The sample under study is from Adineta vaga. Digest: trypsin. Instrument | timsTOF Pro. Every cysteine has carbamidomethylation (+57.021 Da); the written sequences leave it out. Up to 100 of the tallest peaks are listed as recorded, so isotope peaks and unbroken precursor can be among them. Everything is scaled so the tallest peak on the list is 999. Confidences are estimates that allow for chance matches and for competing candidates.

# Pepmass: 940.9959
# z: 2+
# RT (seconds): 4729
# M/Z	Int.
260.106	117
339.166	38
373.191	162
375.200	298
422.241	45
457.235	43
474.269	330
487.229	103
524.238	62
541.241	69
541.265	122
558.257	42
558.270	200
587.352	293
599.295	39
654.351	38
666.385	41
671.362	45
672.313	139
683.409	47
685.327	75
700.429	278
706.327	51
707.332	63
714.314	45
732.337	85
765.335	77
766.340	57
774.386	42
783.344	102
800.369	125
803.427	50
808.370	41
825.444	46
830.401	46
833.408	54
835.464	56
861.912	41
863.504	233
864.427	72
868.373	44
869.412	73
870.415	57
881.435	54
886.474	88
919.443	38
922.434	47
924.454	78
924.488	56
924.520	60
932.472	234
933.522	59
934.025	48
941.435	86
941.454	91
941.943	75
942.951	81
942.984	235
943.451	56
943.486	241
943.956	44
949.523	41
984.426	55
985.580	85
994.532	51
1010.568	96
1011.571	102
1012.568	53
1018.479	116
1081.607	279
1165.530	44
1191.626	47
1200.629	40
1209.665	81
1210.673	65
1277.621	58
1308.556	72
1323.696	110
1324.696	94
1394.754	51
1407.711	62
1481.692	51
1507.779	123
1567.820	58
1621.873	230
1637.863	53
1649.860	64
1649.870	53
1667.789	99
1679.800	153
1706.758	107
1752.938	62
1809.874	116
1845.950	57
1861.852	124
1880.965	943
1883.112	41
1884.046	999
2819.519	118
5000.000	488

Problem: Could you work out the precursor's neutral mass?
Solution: With 1.00728 as the proton mass, (m/z − 1.00728) × 2 = 1879.977 Da.

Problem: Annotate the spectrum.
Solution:
m/z 375.200: y3
m/z 474.269: y4
m/z 587.352: y5
m/z 700.429: y6
m/z 863.504: y7
m/z 1010.568: y8
m/z 1081.607: y9
m/z 1209.665: y10
m/z 1323.696: y11
m/z 1394.754: y12
m/z 1621.873: y14
m/z 260.106: b2
m/z 373.191: b3
m/z 487.229: b4
m/z 558.270: b5
m/z 672.313: b6
m/z 800.369: b7
m/z 1018.479: b9
m/z 1407.711: b12
m/z 683.409: y6-17
m/z 541.241: b5-17
m/z 783.344: b7-17
m/z 932.472: prec-17^2
m/z 1880.965: prec
m/z 1011.571: y8 M+1
m/z 1012.568: y8 M+2
m/z 1210.673: y10 M+1
m/z 1324.696: y11 M+1

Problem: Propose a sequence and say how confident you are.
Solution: MQLNANQAFYLLVNNK
Assignment confidence: almost certain, 99%

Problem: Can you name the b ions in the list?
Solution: b2, b3, b4, b5, b6, b7, b9 and b12.